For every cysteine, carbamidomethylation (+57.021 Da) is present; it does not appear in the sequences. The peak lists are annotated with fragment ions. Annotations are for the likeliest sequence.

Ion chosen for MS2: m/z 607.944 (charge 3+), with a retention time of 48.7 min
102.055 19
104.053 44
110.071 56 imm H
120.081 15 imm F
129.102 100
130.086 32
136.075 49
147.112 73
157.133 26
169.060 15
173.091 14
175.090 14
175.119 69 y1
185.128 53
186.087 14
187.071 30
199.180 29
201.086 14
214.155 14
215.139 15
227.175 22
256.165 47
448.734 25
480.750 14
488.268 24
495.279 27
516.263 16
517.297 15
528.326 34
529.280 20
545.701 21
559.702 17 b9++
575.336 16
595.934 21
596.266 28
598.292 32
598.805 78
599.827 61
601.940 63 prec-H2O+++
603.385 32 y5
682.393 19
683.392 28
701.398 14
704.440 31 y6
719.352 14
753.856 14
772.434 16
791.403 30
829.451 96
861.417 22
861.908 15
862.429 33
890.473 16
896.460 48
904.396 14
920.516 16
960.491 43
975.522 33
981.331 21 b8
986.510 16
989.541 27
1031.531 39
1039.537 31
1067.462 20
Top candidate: CDDFRN(+0.98)GDHTTTLIR, weak

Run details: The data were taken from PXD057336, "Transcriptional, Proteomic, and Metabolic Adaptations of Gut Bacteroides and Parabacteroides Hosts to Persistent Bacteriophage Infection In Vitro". Proteins were subjected to digestion with trypsin. Fragmentation by HCD; spectra measured on Orbitrap Exploris 480.